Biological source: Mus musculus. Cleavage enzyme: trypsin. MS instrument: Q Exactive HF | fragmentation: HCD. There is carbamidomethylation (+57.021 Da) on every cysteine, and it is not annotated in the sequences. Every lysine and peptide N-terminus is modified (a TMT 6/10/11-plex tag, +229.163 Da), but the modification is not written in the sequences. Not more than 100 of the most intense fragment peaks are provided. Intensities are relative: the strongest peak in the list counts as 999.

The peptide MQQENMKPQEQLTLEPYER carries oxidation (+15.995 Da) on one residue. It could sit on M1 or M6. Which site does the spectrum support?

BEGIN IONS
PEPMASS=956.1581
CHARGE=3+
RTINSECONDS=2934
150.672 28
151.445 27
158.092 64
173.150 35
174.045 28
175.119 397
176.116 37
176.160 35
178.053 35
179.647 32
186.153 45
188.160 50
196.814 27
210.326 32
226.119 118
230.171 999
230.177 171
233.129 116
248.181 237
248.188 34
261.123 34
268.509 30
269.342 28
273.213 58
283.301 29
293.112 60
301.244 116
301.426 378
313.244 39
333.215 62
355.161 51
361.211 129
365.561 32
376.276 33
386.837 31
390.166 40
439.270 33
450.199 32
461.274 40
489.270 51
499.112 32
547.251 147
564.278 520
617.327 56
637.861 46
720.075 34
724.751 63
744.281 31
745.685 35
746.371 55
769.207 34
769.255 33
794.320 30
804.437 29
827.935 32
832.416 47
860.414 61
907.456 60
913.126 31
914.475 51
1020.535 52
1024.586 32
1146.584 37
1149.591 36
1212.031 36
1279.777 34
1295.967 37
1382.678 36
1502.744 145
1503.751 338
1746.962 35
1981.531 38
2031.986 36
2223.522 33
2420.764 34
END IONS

What is seen for b1 at 361.211, b3 at 617.327 and b5 at 860.414 fits M6 and does not fit M1. The site is M6, that is, MQQENM[+15.9949]KPQEQLTLEPYER.

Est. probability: 99%
Fragment assignments: 175.119 (y1); 564.278 (y4); 907.456 (y7); 1020.535 (y8); 1502.744 (y12); 361.211 (b1); 489.270 (b2); 617.327 (b3); 746.371 (b4); 860.414 (b5); 158.092 (y1-NH3); 450.199 (y3-NH3); 547.251 (y4-NH3); 333.215 (a1); 461.274 (a2); 832.416 (a5); 355.161 (internal PQE); 390.166 (internal EPY); 230.171 (tag ion)